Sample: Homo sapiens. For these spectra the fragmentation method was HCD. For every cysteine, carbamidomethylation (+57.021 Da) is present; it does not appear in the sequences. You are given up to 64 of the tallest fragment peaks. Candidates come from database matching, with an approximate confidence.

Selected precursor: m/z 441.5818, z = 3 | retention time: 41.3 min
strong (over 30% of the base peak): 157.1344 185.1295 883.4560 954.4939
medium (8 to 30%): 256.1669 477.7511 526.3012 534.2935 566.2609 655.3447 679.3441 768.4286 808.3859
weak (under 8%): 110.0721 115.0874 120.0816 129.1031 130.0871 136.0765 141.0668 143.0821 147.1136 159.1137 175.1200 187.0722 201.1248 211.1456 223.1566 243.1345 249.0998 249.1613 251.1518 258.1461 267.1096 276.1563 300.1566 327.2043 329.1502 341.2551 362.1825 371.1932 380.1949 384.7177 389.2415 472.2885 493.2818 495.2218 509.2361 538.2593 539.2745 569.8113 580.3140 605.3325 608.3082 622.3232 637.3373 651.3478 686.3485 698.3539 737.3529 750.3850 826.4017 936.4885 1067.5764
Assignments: y1 147.1136 | y2 276.1563 | y3 389.2415 | y4 526.3012 | y5 655.3447 | y6 768.4286 | y6++ 384.7177 | y7 883.4560 | y8 954.4939 | y8++ 477.7511 | y9 1067.5764 | y9++ 534.2935 | y10++ 569.8113 | y11++ 605.3325 | b2 185.1295 | b3 256.1669 | y1-H2O 129.1031 | y1-NH3 130.0871 | y2-H2O 258.1461 | y5-H2O 637.3373 | y8-H2O 936.4885 | a2 157.1344 | AA-CO internal 115.0874 | AA internal 143.0821 | AD internal 187.0722 | HI-CO internal 223.1566 | IE internal 243.1345 | EH-H2O internal 249.0998 | HI internal 251.1518 | EH internal 267.1096 | IAD internal 300.1566 | AAIA internal 327.2043 | IEH-H2O internal 362.1825 | AIAD internal 371.1932 | IEH internal 380.1949 | IEHI internal 493.2818 | DIEH internal 495.2218 | EHIE internal 509.2361 | H immonium 110.0721
Hits:
1. LAAIADIEHIEK (confidence 0.99)
Mods: none
Elemental formula: C59H99N15O19
Monoisotopic mass: 1321.7242 Da
Error: -0.4 ppm
Matched intensity: 82%
Bond coverage: 11 of 11
From protein: DNA ligase 4 (LIG4, P49917)
Protein positions: 250-261
Taxon: Homo sapiens